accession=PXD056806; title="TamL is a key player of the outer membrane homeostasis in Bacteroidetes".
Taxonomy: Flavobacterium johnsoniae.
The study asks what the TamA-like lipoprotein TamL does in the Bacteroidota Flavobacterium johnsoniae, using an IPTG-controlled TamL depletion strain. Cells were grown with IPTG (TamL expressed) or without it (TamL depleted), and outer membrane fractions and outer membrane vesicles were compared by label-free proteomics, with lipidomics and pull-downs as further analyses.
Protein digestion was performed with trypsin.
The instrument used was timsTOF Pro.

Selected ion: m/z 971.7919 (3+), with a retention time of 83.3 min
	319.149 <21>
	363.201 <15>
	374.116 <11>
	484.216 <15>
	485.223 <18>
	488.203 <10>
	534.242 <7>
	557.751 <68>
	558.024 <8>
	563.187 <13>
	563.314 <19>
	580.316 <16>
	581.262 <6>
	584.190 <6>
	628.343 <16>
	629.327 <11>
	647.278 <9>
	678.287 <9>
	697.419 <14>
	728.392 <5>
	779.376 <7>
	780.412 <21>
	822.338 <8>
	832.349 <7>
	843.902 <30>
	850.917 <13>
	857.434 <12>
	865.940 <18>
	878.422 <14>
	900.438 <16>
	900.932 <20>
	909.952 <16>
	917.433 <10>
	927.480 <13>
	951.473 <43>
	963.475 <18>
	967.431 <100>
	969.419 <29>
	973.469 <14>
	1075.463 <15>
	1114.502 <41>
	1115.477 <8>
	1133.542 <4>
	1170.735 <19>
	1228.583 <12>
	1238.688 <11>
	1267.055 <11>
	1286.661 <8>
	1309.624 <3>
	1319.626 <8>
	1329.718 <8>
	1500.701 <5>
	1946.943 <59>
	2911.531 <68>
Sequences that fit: {"GLEFPHVFVVGMEEDLFPSAMSMSTR": "90%"}
Modified residues: none | Elemental formula: C130H197N31O39S3 | Calculated mass: 2912.3547 Da | Precursor mass error: -0.3 ppm | Bonds covered: 9 of 25 | Precursor neutral mass: 2912.354 Da | Order not fixed by the main ion series: G1-V7, G11-D15, P18-M21, S22-M23, T25-R26
Peak assignments: y3+ at 363.201, y9++ at 484.216, y10++ at 557.751, b10++ at 563.314, y5+ at 581.262, b7+ at 780.412, b15++ at 843.902, b16++ at 900.438, b16++ 13C at 900.932, b8+ at 927.480, y9+ at 967.431, y10+ at 1114.502, b24++ at 1319.626, b17+ at 1946.943